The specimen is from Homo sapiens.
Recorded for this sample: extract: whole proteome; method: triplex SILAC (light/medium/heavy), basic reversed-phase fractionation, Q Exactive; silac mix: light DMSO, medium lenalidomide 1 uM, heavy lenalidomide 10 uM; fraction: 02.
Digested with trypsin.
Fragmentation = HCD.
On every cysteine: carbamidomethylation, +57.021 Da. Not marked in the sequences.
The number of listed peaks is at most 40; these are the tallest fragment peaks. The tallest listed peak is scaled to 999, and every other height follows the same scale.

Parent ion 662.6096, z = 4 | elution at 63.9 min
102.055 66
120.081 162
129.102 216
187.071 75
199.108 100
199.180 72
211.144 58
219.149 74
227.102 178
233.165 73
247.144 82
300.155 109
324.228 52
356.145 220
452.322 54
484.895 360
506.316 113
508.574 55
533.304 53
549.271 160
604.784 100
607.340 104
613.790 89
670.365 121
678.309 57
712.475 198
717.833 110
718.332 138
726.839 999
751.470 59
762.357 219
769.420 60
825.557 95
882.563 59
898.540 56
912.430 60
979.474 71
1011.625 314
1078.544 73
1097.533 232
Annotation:
m/z 533.30: y5
m/z 670.37: y6
m/z 1097.53: y10
m/z 549.27: y10++
m/z 613.79: y11++
m/z 678.31: y12++
m/z 726.84: y13++
m/z 484.90: y13+++
m/z 762.36: y14++
m/z 508.57: y14+++
m/z 712.48: b6
m/z 825.56: b7
m/z 1011.63: b9
m/z 506.32: b9++
m/z 129.10: y1-H2O
m/z 604.78: y11-H2O++
m/z 717.83: y13-H2O++
m/z 718.33: y13-NH3++
m/z 233.17: a2
m/z 187.07: internal GE
m/z 199.11: internal PE-CO
m/z 211.14: internal PL
m/z 227.10: internal PE
m/z 300.16: internal IGE
m/z 324.23: internal PLL
m/z 356.15: internal PEE
m/z 452.32: internal LKPL
m/z 102.06: E immonium
m/z 120.08: F immonium
Suggested sequence: FLKPLLIGELAPEEPSQDHGKNSK, very likely
Modified residues: none
Molecular formula: C119H191N31O37
Error: +2.9 ppm
Explained intensity: 86%
Precursor neutral mass: 2646.409 Da
Order not shown by the fragments: F1-L6, G8-E9, P15-D18, G20-K24